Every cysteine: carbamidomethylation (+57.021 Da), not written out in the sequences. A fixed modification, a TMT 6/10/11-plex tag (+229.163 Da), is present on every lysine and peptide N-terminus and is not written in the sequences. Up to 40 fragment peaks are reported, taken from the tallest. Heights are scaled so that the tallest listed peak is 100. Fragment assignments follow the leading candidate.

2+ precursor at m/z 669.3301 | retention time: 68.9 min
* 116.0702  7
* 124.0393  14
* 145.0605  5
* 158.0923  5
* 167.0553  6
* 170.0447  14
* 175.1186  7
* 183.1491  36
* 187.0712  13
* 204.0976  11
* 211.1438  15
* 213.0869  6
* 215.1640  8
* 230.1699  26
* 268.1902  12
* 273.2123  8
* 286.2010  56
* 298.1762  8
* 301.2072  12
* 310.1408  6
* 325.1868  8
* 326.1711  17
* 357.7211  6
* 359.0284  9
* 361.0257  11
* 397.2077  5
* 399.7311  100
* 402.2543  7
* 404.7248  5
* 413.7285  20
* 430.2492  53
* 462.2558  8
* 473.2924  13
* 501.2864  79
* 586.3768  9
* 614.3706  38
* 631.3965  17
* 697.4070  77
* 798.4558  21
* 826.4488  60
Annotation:
- 204.10: y2+ +NA
- 301.21: b1+ +A
- 430.25: b2+ +E
- 501.29: b3+ +A
- 614.37: b4+ +L
- 187.07: y2-NH3+
- 397.21: y4-NH3+
- 697.41: b5-H3PO4+
- 826.45: b6-H3PO4+
- 273.21: a1+
- 402.25: a2+
- 473.29: a3+
- 586.38: a4+
- 183.15: internal PL-CO
- 211.14: internal PL
- 325.19: internal PLN
- 230.17: tag ion
Top hit: AEALT(ph)EPLNA
Reliability: very strong, 99%
Close rivals: none
Molecular formula: C52[13C]4H94N12[15N]O22P
Precursor mass error: -1.6 ppm
Taxon: Homo sapiens
Observed mass: 1336.646 Da
Order not shown by the fragments: T5-L8, N9-A10

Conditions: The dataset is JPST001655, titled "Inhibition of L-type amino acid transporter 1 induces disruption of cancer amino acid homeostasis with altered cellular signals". The biological source of the sample is Homo sapiens. Sample details: material: biliary tract cancer cells; strain: KKU-100; time: 15 min; extract: Fe(III)-IMAC phosphopeptide enrichment. Protease: trypsin. The peptides were measured on Q Exactive.